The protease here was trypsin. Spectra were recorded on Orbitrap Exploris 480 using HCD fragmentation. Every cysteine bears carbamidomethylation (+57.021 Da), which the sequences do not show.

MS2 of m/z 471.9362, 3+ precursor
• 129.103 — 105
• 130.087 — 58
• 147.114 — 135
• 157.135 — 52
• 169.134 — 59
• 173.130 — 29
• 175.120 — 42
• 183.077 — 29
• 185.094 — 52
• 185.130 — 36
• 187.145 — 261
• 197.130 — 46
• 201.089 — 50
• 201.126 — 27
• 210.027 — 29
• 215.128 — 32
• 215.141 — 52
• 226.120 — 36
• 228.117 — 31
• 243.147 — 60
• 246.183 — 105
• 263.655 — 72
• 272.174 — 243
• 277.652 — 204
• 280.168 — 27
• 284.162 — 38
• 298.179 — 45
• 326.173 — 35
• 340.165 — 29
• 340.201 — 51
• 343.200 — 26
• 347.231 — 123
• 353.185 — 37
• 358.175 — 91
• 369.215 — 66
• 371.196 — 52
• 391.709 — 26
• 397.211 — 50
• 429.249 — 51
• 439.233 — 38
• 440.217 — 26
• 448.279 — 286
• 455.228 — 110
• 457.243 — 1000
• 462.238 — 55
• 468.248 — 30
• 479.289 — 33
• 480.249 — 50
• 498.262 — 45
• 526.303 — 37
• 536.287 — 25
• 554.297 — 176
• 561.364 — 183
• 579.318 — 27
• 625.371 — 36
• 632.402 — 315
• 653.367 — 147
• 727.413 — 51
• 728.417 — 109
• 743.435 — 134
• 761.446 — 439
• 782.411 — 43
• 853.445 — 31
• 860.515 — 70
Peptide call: NKDVPVEALTTVK [0.99]
PTMs: none; Monoisotopic mass: 1412.7875 Da; Share of listed intensity explained: 79%; Backbone bonds with an ion: 11 of 12; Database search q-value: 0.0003; Observed mass: 1412.787 Da; Order taken from the database: N1-K2
Peak assignments: 457.243 (b4), 761.446 (y7), 632.402 (y6), 448.279 (y4), 187.145 (internal LT-CO), 277.652 (b5²⁺), 561.364 (y5), 554.297 (b5), 653.367 (b6), 147.114 (y1), 743.435 (y7-H2O), 347.231 (y3), 129.103 (y1-H2O), 246.183 (y2), 358.175 (b3), 860.515 (y8), 243.147 (b2), 169.134 (internal VP-CO), 130.087 (y1-NH3), 157.135 (internal AL-CO), 215.141 (internal LT), 429.249 (a4), 397.211 (internal PVEA), 201.089 (internal EA), 197.130 (internal VP), 782.411 (b7), 439.233 (b4-H2O), 526.303 (a5), 625.371 (a6), 185.130 (internal AL), 226.120 (b2-NH3), 326.173 (internal PVE), 479.289 (y9²⁺), 853.445 (b8), 183.077 (internal EA-H2O), 340.165 (b3-H2O), 173.130 (internal TV-CO), 201.126 (internal TV), 343.200 (internal KDV), 440.217 (b4-NH3), 391.709 (b7²⁺), 536.287 (b5-H2O)